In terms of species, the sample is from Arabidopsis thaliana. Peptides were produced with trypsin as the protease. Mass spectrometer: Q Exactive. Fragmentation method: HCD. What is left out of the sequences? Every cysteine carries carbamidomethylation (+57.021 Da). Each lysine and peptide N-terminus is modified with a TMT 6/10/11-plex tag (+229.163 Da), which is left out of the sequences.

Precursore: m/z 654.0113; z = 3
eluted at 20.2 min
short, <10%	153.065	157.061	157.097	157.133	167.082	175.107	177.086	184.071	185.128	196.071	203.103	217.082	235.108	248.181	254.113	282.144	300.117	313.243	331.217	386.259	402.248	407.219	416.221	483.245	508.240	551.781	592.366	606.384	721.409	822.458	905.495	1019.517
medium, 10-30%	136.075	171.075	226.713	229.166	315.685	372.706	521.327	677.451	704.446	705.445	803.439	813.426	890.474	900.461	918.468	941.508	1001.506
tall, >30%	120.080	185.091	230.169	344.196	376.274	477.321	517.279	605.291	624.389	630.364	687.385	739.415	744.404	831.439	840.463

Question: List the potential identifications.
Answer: TADLGGSSTTTDFTK (99%)

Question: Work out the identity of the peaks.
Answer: immonium F = 120.080, internal TT-CO = 175.107, internal TT-H2O = 185.091, internal TT = 203.103, internal TD = 217.082, whole tag = 230.169, b1 = 331.217, y1 = 376.274, y2 = 477.321, b3 = 517.279, y3-H2O = 606.384, y3 = 624.389, b4 = 630.364, b5 = 687.385, y4-H2O = 721.409, y4 = 739.415, b6 = 744.404, a7 = 803.439, b7-H2O = 813.426, y5-H2O = 822.458, b7 = 831.439, y5 = 840.463, a8 = 890.474, b8-H2O = 900.461, b8 = 918.468, y6 = 941.508, b9-H2O = 1001.506, b9 = 1019.517

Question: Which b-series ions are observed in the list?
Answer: b1, b3, b4, b5, b6, b7, b8 and b9.

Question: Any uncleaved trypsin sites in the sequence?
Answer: No missed cleavages.

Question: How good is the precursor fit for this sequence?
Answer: Theoretical m/z = 654.0140, thus error = -4.2 ppm.